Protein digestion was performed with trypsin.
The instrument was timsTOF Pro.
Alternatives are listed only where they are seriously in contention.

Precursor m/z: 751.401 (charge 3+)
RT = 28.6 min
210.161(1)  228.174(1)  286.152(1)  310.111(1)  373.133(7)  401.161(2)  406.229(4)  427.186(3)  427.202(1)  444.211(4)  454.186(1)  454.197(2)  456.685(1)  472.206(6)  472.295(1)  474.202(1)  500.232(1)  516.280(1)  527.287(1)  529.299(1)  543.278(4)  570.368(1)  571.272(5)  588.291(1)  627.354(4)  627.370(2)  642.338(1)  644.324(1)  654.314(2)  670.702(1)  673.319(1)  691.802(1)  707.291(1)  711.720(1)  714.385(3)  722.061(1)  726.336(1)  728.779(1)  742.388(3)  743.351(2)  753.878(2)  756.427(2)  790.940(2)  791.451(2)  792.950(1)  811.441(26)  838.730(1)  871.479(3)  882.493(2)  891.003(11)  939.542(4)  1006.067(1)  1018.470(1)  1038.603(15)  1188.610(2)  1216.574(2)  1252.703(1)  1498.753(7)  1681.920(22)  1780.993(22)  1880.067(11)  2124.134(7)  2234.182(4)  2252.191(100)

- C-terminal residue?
  Arginine, symbol R.

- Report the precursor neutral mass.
  2251.181 Da, calculated as (m/z − 1.00728) × 3.

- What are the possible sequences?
  AGDEVVTAEKVDVKPGNASPLR, confident, 99%

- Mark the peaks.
  472.295 (y4); 714.385 (y7); 811.441 (y8); 406.229 (y8++); 939.542 (y9); 1038.603 (y10); 1252.703 (y12); 790.940 (y15++); 1681.920 (y16); 1780.993 (y17); 891.003 (y17++); 1880.067 (y18); 2124.134 (y20); 373.133 (b4); 472.206 (b5); 571.272 (b6); 743.351 (b8); 882.493 (y17-NH3++); 454.197 (b5-H2O); 654.314 (b7-H2O); 444.211 (a5); 543.278 (a6); 2252.191 (p)

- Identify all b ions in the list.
  b4, b5, b6 and b8.

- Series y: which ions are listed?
  y4, y7, y8, y9, y10, y12, y15, y16, y17, y18 and y20.

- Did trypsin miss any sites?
  The count is 1, after K10.

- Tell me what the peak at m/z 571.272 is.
  Ion: b6. m/z: 571.272. Corresponds to the first 6 residues (AGDEVV), charge 1+.